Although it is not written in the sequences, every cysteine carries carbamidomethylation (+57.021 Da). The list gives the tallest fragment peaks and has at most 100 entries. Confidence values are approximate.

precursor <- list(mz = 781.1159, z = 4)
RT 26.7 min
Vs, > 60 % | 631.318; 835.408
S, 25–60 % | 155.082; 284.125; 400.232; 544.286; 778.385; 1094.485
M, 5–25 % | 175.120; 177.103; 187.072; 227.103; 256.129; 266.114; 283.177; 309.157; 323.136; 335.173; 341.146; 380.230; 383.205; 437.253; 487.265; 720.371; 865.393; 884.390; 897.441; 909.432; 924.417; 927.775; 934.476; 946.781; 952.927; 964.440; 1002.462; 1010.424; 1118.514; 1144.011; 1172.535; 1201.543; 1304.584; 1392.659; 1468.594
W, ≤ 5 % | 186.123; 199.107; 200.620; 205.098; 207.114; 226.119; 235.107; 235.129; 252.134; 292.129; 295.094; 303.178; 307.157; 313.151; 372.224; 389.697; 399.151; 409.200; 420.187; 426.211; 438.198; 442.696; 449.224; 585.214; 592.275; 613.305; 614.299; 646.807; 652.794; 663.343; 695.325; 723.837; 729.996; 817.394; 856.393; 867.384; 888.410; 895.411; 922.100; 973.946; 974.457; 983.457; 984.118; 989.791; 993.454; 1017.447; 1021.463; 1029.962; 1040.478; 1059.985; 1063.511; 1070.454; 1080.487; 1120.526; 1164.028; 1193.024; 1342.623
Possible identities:
1) GPEGPPGKPGEDGEPGRN(deam)GNTGEVGFSGSPGAR, probability 0.95
Modifications: deamidation on N18 | Precursor error: +6.8 ppm | Share of listed intensity explained: 87% | Cleavages seen: 21 of 32 | Protein's organism: Mus musculus
Fragment matches:
631.318	y7
835.408	y9
544.286	y6
155.082	b2
778.385	y8
1094.485	b23(2+)
284.125	b3
400.232	y4
380.230	internal PPGK
187.072	internal EG
1201.543	y25(2+)
341.146	b4
1002.462	y21(2+)
934.476	y10
177.103	internal GF-28
909.432	y19(2+)
266.114	b3-18
283.177	internal PGK
720.371	b8
927.775	y29(3+)
1172.535	b25(2+)
1392.659	y15
487.265	y5
383.205	y4-17
437.253	internal PGKPG
256.129	a3
1304.584	b14
865.393	b18(2+)
1118.514	b12
1144.011	b24(2+)
175.120	y1
946.781	y30(3+)
323.136	b4-18
309.157	internal GPPG
227.103	internal PE
420.187	b5-18
1029.962	b22(2+)
205.098	internal GF
200.620	y4(2+)
389.697	y8(2+)
613.305	y7-18
585.214	internal PGEDGE
292.129	internal GFS
817.394	y9-18
438.198	b5
426.211	internal PGRN(deam)
303.178	y3
252.134	internal GPP
207.114	internal FS-28
895.411	y28(3+)
226.119	internal PGA
1342.623	y28(2+)
409.200	y9-18(2+)
1063.511	y11
652.794	b14(2+)
856.393	b18-18(2+)
399.151	internal PGED
235.107	internal FS
989.791	y31(3+)
186.123	internal GK
1193.024	y25-17(2+)
313.151	a4
993.454	y21-18(2+)
235.129	y5-18(2+)
592.275	b7
307.157	y7-18(2+)
199.107	internal PE-28
729.996	b23(3+)
1059.985	y22(2+)
973.946	y20(2+)

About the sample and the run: Source organism: Mus musculus. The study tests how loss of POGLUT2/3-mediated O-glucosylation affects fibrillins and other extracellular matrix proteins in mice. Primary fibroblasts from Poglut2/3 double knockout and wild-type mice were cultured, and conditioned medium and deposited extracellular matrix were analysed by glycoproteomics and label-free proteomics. Proteolytic enzyme: trypsin. The peptide ions were fragmented by HCD; the mass spectrometer was Q Exactive.